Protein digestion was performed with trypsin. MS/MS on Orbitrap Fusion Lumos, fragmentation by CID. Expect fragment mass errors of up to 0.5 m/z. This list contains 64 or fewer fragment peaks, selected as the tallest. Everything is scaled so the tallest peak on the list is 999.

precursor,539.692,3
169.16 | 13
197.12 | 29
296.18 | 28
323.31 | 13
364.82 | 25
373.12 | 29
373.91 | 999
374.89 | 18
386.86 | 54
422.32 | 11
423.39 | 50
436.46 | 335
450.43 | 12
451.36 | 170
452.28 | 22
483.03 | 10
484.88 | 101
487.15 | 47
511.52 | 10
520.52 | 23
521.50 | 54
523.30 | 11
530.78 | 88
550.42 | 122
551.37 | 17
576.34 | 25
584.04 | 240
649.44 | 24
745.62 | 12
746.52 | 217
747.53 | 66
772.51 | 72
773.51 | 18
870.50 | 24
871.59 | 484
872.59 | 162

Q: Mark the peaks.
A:
373.91 y4(2+)
386.86 b5(2+)
423.39 y5(2+)
436.46 b6(2+)
451.36 y1
452.28 y1+i
484.88 b7(2+)
521.50 y7(2+)
550.42 y2
551.37 y2+i
576.34 b3
584.04 b9(2+)
649.44 y3
746.52 y4
747.53 y4+i
772.51 b5
773.51 b5+i
871.59 b6
872.59 b6+i

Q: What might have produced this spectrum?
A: {"[TMTpro]-TVAPVVPVVK[TMTpro]": "99%"}

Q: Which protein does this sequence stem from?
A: MIP30038p (Dmel\CG13040, Q9VV32), residues 76 to 85.

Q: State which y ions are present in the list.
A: y1, y2, y3, y4, y5 and y7.

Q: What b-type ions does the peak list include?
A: b3, b5, b6, b7 and b9.

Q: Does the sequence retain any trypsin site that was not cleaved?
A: No, none.